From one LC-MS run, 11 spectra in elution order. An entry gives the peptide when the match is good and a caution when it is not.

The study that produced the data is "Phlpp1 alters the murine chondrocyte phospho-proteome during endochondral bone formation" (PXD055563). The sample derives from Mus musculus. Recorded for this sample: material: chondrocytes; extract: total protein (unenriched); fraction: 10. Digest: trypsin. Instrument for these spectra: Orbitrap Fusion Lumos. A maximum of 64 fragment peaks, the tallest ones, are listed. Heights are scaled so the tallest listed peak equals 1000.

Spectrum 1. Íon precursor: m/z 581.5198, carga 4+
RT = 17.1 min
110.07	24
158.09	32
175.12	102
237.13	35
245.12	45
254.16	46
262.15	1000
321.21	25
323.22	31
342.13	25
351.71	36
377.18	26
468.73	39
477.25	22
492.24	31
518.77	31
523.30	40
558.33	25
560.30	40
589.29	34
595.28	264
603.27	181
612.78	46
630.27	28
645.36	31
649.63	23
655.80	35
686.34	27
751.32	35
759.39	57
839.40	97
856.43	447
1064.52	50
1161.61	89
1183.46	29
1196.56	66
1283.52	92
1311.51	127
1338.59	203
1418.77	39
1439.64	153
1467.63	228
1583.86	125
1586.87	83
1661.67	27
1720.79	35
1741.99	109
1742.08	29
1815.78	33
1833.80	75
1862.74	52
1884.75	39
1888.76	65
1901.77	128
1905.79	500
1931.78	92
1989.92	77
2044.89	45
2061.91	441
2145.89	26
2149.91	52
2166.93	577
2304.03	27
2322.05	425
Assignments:
y1 +R 175.12
y2 +S 262.15
y3 +D 377.18
y5 +PE 603.27
y7 +PR 856.43
y10^2+ +C[Carbamidomethyl]NE 630.27
y12^2+ +NQ 751.32
y13 +C[Carbamidomethyl] 1661.67
y15 +NS 1862.74
b5^2+ 468.73
b6 +Q 1064.52
b7^2+ +C[Carbamidomethyl] 612.78
b8 +N 1338.59
b9 +E 1467.63
b11 +PR 1720.79
b13^3+ +PE 649.63
b14 +D 2061.91
y1-17 158.09
y2-17 245.12
y7-17 839.40
b2-17 558.33
b3-17 645.36
b14-17 2044.89
a9 1439.64
int(PR) 254.16
int(PED) 342.13
int(PRPED) 595.28
Best candidate: [TMTpro]-RNSC[Carbamidomethyl]NQC[Carbamidomethyl]NEPRPEDSR
Conf.: 99%
Mods: a TMTpro tag on the N-terminus, carbamidomethylation on C4 and carbamidomethylation on C7 | Elemental formula: C83[13C]7H148N32[15N]2O34S2 | Error: -0.6 ppm | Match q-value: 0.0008 | Organism: Mus musculus

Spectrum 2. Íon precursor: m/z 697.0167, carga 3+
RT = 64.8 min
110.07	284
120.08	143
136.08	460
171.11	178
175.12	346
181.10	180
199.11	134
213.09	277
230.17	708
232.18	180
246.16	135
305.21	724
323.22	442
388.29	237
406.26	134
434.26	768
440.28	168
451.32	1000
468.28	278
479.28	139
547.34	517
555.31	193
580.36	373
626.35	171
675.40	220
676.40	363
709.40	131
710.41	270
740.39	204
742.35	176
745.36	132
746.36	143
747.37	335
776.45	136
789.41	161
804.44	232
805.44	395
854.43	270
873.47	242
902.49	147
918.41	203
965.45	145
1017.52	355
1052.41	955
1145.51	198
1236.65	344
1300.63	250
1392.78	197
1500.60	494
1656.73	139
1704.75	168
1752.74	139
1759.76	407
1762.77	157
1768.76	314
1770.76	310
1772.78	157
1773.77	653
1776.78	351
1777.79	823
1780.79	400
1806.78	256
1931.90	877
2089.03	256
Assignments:
y1 +K[TMTpro] 451.32
y6 1017.52
y9 +PEG 1300.63
b2 +[TMTpro]-SS 479.28
b3 +F 626.35
b4 +Y 789.41
prec 2089.03
immonium F 120.08
immonium Y 136.08
whole tag 305.21
Best candidate: [TMTpro]-SSFYPEGDQETAK[TMTpro] and a sodium ion in place of a proton (+21.982 Da), position not fixed by the fragments
Conf.: 40%

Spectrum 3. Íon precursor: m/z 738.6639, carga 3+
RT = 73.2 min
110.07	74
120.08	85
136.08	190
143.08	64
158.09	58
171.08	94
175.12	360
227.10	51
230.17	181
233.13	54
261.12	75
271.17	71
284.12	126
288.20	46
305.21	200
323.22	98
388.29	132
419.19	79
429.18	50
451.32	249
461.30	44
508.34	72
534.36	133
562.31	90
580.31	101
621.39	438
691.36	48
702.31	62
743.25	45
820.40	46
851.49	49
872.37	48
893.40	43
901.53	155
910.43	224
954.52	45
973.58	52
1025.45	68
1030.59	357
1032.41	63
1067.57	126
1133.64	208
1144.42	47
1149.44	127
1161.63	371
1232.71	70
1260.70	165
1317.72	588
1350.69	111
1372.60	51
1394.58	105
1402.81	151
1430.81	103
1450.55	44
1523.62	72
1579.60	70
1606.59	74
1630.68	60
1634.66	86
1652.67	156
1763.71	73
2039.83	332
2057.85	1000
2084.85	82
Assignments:
y1 +R 175.12
y2 +I 288.20
y4 +EY 580.31
y7 +NSE 910.43
y8 +D 1025.45
y11 +AFE[Cation:Na] 1394.58
y12 +E 1523.62
y13 +E 1652.67
b3 +[TMTpro]-AAD 562.31
b4 +E 691.36
b5 +E 820.40
b12 1634.66
b13 +E 1763.71
y1-17 158.09
y2-17 271.17
y7-17 893.40
immonium F 120.08
immonium Y 136.08
whole tag 305.21
Best candidate: [TMTpro]-AADEEAFEDNSEEYIR, carrying a sodium ion in place of a proton (+21.982 Da) at an undetermined site
Conf.: 90%
Organism: Mus musculus

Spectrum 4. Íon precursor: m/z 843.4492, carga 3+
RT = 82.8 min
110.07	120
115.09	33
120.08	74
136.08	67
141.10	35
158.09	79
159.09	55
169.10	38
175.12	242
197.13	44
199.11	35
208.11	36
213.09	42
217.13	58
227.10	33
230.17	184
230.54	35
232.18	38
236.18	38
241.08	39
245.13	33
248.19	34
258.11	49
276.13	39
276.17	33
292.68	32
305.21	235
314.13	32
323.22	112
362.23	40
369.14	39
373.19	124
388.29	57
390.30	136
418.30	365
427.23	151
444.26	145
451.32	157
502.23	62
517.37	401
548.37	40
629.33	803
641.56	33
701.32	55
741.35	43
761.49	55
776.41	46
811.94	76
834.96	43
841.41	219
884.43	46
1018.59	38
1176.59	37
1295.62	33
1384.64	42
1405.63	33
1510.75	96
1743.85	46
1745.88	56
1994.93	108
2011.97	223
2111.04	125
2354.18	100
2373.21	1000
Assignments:
y1 +R 175.12
y2 +T 276.17
y4 +PA 444.26
y6 +GQ 629.33
y8 +PD 841.41
y13 1510.75
y15^2+ +QE 884.43
y17 +PF 2011.97
y18 +V 2111.04
b1 +[TMTpro]-I 418.30
b2 +V 517.37
b4 +PF 761.49
b6 +QE 1018.59
y1-17 158.09
y4-17 427.23
y17-17 1994.93
a1 390.30
int(PA-28) 141.10
int(PA) 169.10
int(VP) 197.13
int(PD) 213.09
int(PF-28) 217.13
int(PF) 245.13
int(QE) 258.11
int(FQ) 276.13
int(PFQ) 373.19
int(PFQE) 502.23
int(PFQEQA) 701.32
immonium F 120.08
immonium W 159.09
whole tag 305.21
Best candidate: [TMTpro]-IVPFQEQAWQRPDGQPATR
Conf.: 99%
Mods: a TMTpro tag on the N-terminus | Elemental formula: C107[13C]7H175N31[15N]2O32 | Error: +0.0 ppm | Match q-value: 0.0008 | Organism: Mus musculus

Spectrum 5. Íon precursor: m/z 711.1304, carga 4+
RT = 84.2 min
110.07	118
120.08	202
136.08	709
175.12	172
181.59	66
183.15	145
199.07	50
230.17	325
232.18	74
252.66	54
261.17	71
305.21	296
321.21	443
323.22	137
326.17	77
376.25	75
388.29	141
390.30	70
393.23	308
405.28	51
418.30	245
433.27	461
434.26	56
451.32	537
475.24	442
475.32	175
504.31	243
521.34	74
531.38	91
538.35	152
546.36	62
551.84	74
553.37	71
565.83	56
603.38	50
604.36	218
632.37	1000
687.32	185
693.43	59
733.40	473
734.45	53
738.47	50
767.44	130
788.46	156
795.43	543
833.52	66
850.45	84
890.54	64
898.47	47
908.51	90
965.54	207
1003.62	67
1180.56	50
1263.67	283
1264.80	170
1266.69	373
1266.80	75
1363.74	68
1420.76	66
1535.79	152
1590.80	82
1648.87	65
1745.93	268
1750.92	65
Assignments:
y1 +R 175.12
y3 +HY 475.24
y5 +PD 687.32
y7 +FK[TMTpro] 1266.69
y8 +P 1363.74
y9 +G 1420.76
y10 +N[Deamidated] 1535.79
y11 +I 1648.87
y12 +P 1745.93
b1 +[TMTpro]-Q 433.27
b2 +A 504.31
b3 +Q 632.37
b4 +Y 795.43
b5 +L 908.51
b6 +G 965.54
a1 405.28
a4 767.44
int(PIN[Deamidated]) 326.17
int(GPFK[TMTpro]) 734.45
immonium H 110.07
immonium F 120.08
immonium Y 136.08
whole tag 305.21
Best candidate: [TMTpro]-QAQYLGMPIN[Deamidated]GPFK[TMTpro]PDHYR
Conf.: 98%
Mods: a TMTpro tag on the N-terminus, deamidation on N10 and a TMTpro tag on K14 | Elemental formula: C118[13C]14H199N29[15N]4O34S | Error: -0.1 ppm | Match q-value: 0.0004

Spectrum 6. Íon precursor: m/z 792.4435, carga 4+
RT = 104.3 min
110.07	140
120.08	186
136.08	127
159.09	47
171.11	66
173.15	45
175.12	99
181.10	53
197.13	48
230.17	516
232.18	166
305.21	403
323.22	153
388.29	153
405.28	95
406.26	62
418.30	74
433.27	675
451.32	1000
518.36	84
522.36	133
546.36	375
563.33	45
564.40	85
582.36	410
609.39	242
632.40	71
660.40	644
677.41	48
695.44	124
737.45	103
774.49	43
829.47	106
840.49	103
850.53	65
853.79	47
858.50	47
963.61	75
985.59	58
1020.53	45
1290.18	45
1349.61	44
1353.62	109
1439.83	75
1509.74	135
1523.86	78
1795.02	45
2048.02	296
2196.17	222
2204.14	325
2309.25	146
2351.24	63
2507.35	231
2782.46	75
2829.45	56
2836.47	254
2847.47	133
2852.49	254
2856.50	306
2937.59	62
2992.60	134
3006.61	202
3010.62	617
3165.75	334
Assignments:
y1 +K[TMTpro] 451.32
y2 +A 522.36
y3 +S 609.39
y4 +Q 737.45
y5 +L 850.53
y6 +L 963.61
y9^2+ +FK[TMTpro]D[Cation:Na] 840.49
y10 +D 1795.02
y14 2196.17
y15 +L 2309.25
y17 +PT 2507.35
b1 +[TMTpro]-Q 433.27
b2 +I 546.36
b3 +N 660.40
b5 +PT 858.50
b14 2204.14
a1 405.28
a2 518.36
a3 632.40
int(LG) 171.11
immonium F 120.08
whole tag 305.21
Best candidate: [TMTpro]-QINPTLGSQEDFK[TMTpro]DLLQSAK[TMTpro] plus a sodium ion in place of a proton (+21.982 Da), site not determined
Conf.: 90%
Organism: Mus musculus

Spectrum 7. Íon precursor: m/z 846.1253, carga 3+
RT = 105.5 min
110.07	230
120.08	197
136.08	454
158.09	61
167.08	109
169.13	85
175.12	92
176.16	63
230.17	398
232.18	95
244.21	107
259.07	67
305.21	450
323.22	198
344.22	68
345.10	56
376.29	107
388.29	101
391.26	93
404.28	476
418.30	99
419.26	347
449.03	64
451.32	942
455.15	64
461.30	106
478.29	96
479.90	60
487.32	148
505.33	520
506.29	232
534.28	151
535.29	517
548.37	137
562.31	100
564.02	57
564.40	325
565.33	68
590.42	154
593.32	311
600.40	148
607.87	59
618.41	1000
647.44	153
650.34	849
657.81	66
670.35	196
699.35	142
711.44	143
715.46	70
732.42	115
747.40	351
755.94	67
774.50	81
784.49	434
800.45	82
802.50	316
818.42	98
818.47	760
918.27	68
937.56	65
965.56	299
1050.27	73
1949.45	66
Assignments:
y1 +K[TMTpro] 451.32
y2 +I 564.40
y3 +M[Oxidation] 711.44
b1 +[TMTpro]-V 404.28
b2 +T 505.33
b3 +L 618.41
b4 +P 715.46
b5 +S 802.50
b6 +Y 965.56
y3-64 647.44
b2-18 487.32
b3-18 600.40
b5-18 784.49
a1 376.29
a3 590.42
a5 774.50
a6 937.56
int(N[Deamidated]GGD) 345.10
immonium F 120.08
immonium Y 136.08
whole tag 305.21
Best candidate: [TMTpro]-VTLPSYLAN[Deamidated]GGDGFQM[Oxidation]IK[TMTpro]
Conf.: 90%
Mods: a TMTpro tag on the N-terminus, deamidation on N9, oxidation on M16 and a TMTpro tag on K18 | Elemental formula: C102[13C]14H184N22[15N]4O34S | Error: +0.0 ppm | Organism: Mus musculus

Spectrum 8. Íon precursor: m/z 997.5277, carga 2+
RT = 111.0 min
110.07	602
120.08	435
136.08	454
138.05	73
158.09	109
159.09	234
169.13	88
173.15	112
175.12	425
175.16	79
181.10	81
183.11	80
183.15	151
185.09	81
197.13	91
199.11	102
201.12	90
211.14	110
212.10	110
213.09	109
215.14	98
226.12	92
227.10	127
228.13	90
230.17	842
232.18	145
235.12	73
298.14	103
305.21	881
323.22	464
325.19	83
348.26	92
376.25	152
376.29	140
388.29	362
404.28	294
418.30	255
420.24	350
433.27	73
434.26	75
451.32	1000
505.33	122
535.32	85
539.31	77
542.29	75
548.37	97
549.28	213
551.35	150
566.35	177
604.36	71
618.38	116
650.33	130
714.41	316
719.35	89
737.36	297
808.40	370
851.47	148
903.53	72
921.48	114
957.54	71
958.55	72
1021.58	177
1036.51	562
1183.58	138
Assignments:
y1 +K[TMTpro] 451.32
y2 +D 566.35
y5 +FLM 957.54
b1 +[TMTpro]-D 420.24
b2 +E 549.28
b3 +T 650.33
b4 +S 737.36
b5 +A 808.40
b6 +I 921.48
b7 +D 1036.51
b8 +F 1183.58
b4-18 719.35
immonium F 120.08
whole tag 305.21
y5 M+1 958.55
Best candidate: [TMTpro]-DETSAIDFLMDK[TMTpro] via the M+1 peak
Conf.: 99%
Mods: a TMTpro tag on the N-terminus and a TMTpro tag on K12 | Elemental formula: C75[13C]14H143N15[15N]4O29S | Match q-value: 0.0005 | Organism: Mus musculus

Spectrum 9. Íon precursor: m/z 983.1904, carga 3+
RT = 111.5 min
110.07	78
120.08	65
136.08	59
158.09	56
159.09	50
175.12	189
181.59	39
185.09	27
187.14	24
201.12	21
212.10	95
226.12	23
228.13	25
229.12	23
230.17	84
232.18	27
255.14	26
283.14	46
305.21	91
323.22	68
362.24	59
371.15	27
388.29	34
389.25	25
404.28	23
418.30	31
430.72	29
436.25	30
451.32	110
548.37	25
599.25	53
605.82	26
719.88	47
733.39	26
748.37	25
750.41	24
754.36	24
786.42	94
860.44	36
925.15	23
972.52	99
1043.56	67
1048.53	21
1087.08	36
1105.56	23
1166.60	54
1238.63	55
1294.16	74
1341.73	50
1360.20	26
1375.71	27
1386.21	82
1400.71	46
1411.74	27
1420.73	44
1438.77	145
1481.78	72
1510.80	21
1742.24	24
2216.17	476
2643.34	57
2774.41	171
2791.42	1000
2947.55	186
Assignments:
y1 +R 175.12
y3 +TL 389.25
y6 +PNW 786.42
y8 +SV 972.52
y9 +A 1043.56
y13 1341.73
b1 +[TMTpro]-G 362.24
b5 754.36
b11 1238.63
y1-17 158.09
b13-18 1420.73
b26-17 2643.34
prec 2947.55
int(PGG) 212.10
int(APG) 226.12
int(APGG) 283.14
immonium W 159.09
whole tag 305.21
Best candidate: [TMTpro]-GPSADGALGVSISAPGGAIASVPNWTLR plus a sodium ion in place of a proton (+21.982 Da), site not determined
Conf.: 40%

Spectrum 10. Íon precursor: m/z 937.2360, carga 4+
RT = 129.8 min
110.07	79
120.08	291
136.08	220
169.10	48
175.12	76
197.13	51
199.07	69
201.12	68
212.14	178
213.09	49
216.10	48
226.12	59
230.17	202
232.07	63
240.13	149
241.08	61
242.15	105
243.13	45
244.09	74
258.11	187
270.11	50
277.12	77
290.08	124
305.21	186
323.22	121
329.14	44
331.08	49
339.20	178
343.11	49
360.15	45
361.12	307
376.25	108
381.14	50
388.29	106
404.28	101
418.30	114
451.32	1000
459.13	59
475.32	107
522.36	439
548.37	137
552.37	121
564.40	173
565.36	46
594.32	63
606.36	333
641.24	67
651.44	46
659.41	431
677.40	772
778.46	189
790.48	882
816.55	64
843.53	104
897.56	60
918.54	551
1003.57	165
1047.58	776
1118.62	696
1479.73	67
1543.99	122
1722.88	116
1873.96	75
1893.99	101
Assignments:
y1 +K[TMTpro] 451.32
y2 +A 522.36
y3 +H 659.41
y5 +AI 843.53
y6 +C[Carbamidomethyl] 1003.57
y12 1722.88
b1 +[TMTpro]-A 376.25
b2 +V 475.32
b3 +M 606.36
b4 +A 677.40
b5 +L 790.48
b6 +Q 918.54
b7 +E 1047.58
b8 +A 1118.62
int(TN) 216.10
int(AC[Carbamidomethyl]) 232.07
int(LQ) 242.15
int(QE) 258.11
int(FE) 277.12
int(C[Carbamidomethyl]E) 290.08
int(QEA) 329.14
int(EAC[Carbamidomethyl]-18) 343.11
int(EAC[Carbamidomethyl]) 361.12
immonium H 110.07
immonium F 120.08
immonium Y 136.08
whole tag 305.21
Best candidate: [TMTpro]-AVMALQEAC[Carbamidomethyl]EAYLVGLFEDTNLC[Carbamidomethyl]AIHAK[TMTpro]
Conf.: 99%
Mods: a TMTpro tag on the N-terminus, carbamidomethylation on C9, carbamidomethylation on C23 and a TMTpro tag on K28 | Elemental formula: C153[13C]14H267N37[15N]4O49S3 | Error: -0.7 ppm | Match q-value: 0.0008

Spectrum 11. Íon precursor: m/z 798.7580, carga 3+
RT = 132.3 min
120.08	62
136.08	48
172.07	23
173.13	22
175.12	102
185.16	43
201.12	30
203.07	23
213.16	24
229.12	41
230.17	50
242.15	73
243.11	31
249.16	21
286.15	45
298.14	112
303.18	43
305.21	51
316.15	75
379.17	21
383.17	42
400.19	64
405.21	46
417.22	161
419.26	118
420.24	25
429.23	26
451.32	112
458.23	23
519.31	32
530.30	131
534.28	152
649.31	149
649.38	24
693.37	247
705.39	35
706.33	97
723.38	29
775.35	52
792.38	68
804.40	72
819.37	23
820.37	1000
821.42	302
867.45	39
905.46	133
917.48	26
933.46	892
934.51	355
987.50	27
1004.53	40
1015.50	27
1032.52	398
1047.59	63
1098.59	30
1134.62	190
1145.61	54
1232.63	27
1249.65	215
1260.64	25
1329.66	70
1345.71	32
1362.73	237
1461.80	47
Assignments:
y1 +R 175.12
y2 +Q 303.18
y3 +N 417.22
y4 +I 530.30
y5 +Y 693.37
y6 +Q 821.42
y7 +L 934.51
y8 +L 1047.59
y9 +S 1134.62
y10 +D 1249.65
y11 +I 1362.73
y12 +V 1461.80
b1 +[TMTpro]-N 419.26
b2 +N[Deamidated] 534.28
b3 +D 649.31
b4 +G 706.33
b5 +N 820.37
b6 +L 933.46
b7 +V 1032.52
b8 +I 1145.61
b9 +D 1260.64
y2-17 286.15
y3-17 400.19
y6-17 804.40
y7-17 917.48
y10-17 1232.63
y11-17 1345.71
b7-17 1015.50
b10-18 1329.66
a5 792.38
a6 905.46
a7 1004.53
int(GN) 172.07
int(SL-28) 173.13
int(LV-28) 185.16
int(SL) 201.12
int(DS) 203.07
int(LV) 213.16
int(ID) 229.12
int(LQ) 242.15
int(NQ) 243.11
int(IDS-18) 298.14
int(IDS) 316.15
int(LQY) 405.21
int(IDSL) 429.23
immonium Y 136.08
whole tag 305.21
Best candidate: [TMTpro]-NN[Deamidated]DGNLVIDSLLQYINQR
Conf.: 80%
Other contenders: [TMTpro]-N[Deamidated]NDGNLVIDSLLQYINQR 20%
Localization is not certain.
Organism: Mus musculus